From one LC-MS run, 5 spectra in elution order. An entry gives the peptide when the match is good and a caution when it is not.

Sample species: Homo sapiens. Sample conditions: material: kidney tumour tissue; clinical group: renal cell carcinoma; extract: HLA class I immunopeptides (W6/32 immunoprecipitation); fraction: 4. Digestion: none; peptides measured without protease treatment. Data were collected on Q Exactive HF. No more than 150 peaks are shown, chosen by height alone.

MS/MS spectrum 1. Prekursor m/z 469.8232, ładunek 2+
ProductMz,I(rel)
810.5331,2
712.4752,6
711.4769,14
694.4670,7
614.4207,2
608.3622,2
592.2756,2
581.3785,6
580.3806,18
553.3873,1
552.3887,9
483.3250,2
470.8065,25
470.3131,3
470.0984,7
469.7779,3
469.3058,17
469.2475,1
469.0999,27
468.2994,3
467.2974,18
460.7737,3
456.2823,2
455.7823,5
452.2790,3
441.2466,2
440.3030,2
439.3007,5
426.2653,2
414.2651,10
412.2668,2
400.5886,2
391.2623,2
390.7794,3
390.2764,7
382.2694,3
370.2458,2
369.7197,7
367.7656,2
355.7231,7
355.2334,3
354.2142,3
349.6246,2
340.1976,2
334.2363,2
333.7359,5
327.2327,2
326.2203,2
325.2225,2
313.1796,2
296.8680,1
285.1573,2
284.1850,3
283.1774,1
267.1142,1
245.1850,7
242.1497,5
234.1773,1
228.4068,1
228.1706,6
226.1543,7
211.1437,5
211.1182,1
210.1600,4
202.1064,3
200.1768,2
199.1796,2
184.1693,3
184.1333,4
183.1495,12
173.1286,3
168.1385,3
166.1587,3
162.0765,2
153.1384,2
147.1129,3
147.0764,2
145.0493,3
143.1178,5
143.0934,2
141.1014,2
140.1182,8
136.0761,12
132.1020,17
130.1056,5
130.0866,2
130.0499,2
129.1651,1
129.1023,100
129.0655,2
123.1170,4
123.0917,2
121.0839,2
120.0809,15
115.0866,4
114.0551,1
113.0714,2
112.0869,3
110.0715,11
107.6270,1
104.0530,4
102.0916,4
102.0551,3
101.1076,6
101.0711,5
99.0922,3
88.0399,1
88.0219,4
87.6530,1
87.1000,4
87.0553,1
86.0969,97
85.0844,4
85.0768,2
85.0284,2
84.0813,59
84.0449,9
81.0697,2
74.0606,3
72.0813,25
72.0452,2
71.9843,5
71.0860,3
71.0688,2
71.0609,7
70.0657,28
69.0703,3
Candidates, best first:
1) KVPKGALLL: 95%
Peak annotations: immonium L/I at 86.10, immonium K-NH3 at 84.08, immonium P at 70.07, immonium V at 72.08, internal-PKGAL at 467.30, internal-PKGALL at 580.38, y1 at 132.10, y7 at 711.48, y2 at 245.19, b7 at 694.47, internal-PKGALL iso1 at 581.38, b2 at 228.17, y7 iso1 at 712.48, a1 at 101.11, internal-GAL at 242.15, b2-NH3 at 211.14, immonium L/I iso1 at 87.10, b2-H2O at 210.16, immonium K-NH3 iso1 at 85.08, internal-PKGA at 354.21, internal-GALL at 355.23, internal-PKGAL iso1 at 468.30, internal-KGAL at 370.25, y8 at 810.53, immonium P iso1 at 71.07, y6 at 614.42, b3 at 325.22, a2 at 200.18, internal-PKG at 283.18

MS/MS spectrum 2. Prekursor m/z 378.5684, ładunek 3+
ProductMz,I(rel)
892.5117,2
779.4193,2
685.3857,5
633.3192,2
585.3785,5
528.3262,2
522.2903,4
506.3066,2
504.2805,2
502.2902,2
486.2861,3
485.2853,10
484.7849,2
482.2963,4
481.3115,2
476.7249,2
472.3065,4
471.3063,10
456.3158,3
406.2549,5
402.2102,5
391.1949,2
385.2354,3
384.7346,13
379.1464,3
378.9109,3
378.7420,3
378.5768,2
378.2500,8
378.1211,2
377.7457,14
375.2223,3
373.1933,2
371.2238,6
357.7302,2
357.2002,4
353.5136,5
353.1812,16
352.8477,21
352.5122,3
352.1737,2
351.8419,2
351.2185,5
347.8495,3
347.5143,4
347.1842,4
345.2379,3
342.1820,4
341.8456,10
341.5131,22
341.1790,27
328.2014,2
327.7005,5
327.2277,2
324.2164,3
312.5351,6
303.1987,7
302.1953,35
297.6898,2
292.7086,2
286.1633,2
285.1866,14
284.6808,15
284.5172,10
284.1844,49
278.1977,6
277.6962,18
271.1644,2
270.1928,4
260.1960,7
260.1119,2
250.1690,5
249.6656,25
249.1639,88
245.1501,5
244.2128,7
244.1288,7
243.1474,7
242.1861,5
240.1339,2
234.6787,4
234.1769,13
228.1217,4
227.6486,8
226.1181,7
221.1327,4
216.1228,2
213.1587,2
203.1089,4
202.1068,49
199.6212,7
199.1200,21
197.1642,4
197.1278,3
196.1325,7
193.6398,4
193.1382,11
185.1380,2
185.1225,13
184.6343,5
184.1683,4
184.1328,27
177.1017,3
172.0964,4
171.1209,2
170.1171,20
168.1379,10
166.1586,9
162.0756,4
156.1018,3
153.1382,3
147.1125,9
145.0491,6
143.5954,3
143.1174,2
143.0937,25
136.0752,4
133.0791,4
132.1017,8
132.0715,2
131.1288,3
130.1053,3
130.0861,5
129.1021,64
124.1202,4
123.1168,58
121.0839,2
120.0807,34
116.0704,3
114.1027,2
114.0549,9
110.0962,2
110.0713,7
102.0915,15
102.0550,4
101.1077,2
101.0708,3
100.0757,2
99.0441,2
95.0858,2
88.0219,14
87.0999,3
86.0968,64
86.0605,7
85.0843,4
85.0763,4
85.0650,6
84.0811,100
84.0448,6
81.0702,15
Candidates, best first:
1) KLKEIFDKI: 90%
Peak annotations: immonium K-NH3 at 84.08, immonium L/I at 86.10, immonium F at 120.08, y1 at 132.10, y2 at 260.20, immonium E-H2O at 84.04, b2 at 242.19, immonium K-NH3 iso1 at 85.08, immonium E at 102.06, b4-NH3 at 482.30, y4 at 522.29, immonium L/I iso1 at 87.10, y3 at 375.22, y4-H2O at 504.28, immonium F iso1 at 121.08, b4-H2O at 481.31, y7 at 892.51, a1 at 101.11

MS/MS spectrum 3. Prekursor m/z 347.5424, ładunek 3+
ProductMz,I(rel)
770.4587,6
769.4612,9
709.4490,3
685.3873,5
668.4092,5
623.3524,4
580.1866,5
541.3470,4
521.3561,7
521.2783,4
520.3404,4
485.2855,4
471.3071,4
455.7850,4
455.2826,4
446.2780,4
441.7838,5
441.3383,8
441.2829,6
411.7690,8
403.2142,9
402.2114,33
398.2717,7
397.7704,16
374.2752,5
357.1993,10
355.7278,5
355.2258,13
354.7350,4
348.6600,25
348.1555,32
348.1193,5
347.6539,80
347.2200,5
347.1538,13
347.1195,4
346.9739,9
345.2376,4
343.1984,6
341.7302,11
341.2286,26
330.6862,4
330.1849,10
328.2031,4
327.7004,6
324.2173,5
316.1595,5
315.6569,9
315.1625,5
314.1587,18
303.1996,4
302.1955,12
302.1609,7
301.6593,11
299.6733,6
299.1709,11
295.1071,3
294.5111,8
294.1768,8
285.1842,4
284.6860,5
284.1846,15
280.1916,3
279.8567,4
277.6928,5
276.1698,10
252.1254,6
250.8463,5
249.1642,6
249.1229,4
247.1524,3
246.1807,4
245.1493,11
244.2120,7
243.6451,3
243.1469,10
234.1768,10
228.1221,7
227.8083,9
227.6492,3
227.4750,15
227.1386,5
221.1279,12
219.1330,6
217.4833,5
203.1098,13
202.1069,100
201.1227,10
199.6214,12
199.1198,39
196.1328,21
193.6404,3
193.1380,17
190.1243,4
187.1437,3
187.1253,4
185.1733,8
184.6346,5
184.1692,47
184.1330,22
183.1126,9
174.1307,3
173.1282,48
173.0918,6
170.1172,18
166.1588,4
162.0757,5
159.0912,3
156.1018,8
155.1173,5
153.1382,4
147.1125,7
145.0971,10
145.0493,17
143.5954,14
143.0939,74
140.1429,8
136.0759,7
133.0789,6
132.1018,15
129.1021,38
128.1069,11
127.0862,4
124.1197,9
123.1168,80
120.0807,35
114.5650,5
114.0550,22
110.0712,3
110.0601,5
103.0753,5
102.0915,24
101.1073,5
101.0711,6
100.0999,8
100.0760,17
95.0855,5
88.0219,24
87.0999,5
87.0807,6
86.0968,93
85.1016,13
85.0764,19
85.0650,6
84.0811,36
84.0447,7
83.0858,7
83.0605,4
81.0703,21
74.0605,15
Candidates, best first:
1) ATVTFFKVK: 90%
Peak annotations: y1-H2O at 129.10, immonium K-NH3 at 84.08, immonium F at 120.08, y1 2+ at 74.06, a2 at 145.10, y6 at 769.46, y1 at 147.11, b2 at 173.09, y6 iso1 at 770.46, y3 at 374.28, immonium K at 101.11, y5 at 668.41, y2 at 246.18, y8 2+ at 485.29

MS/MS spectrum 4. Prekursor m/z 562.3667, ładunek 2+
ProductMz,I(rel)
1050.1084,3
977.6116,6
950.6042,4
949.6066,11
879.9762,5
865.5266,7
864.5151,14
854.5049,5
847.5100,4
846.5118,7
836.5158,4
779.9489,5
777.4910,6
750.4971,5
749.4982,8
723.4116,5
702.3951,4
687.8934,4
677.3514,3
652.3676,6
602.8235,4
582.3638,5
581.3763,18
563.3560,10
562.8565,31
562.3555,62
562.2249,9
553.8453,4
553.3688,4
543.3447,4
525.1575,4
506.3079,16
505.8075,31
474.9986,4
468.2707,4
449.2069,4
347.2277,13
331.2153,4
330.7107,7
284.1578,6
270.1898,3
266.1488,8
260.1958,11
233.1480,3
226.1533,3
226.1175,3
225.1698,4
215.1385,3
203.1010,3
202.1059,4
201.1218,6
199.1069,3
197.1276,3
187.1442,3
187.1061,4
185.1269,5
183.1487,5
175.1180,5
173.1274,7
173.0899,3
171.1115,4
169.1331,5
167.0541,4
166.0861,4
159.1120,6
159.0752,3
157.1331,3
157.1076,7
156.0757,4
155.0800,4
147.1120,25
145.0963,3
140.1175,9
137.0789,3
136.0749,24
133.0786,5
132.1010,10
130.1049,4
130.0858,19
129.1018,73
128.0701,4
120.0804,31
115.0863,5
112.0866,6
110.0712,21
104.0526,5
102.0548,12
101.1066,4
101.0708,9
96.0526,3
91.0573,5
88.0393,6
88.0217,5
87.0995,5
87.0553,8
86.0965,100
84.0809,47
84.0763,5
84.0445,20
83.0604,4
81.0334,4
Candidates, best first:
1) RLPLTPVSLK: 90%
Peak annotations: immonium L/I at 86.10, y1-H2O at 129.10, immonium K-NH3 at 84.08, y1 at 147.11, y1-NH3 at 130.09, b5 at 581.38, b8 at 864.52, y3 at 347.23, y2 at 260.20, y9-H2O at 949.61, a7 at 749.50, internal-PVS-H2O at 266.15, b8-H2O at 846.51, b6-H2O 2+ at 330.71, internal-PVS at 284.16, b7 at 777.49, immonium R-NH3 at 112.09, b9 at 977.61, a7 iso1 at 750.50, immonium L/I iso1 at 87.10, y9-H2O iso1 at 950.60, y8-H2O at 836.52, b6-H2O 2+ iso1 at 331.22, y5 at 543.34, b8-H2O iso1 at 847.51, y1-H2O iso1 at 130.10, parent-NH3 2+ at 553.85, parent-H2O 2+ at 553.37, immonium K at 101.11, b2 at 270.19

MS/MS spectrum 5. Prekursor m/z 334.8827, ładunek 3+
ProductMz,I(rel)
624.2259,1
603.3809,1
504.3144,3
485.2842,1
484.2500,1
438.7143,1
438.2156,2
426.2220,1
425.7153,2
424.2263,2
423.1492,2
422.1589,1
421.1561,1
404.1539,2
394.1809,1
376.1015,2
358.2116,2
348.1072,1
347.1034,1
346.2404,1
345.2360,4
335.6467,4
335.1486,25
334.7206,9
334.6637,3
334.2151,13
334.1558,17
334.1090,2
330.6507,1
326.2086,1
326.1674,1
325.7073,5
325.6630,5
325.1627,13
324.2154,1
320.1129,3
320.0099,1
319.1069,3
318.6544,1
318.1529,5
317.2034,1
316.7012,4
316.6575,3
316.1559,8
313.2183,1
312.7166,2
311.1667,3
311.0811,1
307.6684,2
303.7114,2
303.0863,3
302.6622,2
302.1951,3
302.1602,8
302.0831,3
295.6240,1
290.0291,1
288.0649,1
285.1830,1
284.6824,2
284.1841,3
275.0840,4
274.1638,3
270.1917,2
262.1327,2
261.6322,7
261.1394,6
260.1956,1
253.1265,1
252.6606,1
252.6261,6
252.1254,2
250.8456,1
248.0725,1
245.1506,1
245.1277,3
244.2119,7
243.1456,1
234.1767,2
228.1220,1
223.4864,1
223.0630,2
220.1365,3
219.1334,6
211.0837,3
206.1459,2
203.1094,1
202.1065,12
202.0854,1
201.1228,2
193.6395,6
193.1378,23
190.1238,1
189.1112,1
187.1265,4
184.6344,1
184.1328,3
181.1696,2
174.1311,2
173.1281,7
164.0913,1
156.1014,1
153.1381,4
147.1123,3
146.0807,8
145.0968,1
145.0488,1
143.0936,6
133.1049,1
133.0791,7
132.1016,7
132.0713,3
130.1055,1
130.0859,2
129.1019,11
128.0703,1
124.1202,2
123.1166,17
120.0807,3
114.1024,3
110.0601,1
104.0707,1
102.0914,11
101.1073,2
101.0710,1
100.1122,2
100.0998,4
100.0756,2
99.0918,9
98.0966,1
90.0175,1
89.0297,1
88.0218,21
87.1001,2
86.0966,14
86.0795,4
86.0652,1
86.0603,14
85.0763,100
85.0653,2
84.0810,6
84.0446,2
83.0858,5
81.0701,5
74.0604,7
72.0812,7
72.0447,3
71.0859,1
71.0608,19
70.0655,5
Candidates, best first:
1) ATVKVPFLK: 75%
Peak annotations: immonium L/I at 86.10, y1-H2O at 129.10, y1 2+ at 74.06, immonium V at 72.08, immonium K-NH3 at 84.08, immonium P at 70.07, y5 2+ at 302.20, y4 at 504.31, y1 at 147.11, immonium F at 120.08, y1-NH3 at 130.09, immonium K at 101.11, immonium L/I iso1 at 87.10, y4 2+ at 252.66, a2 at 145.10, y5 at 603.38, y2 at 260.20, y1-H2O iso1 at 130.11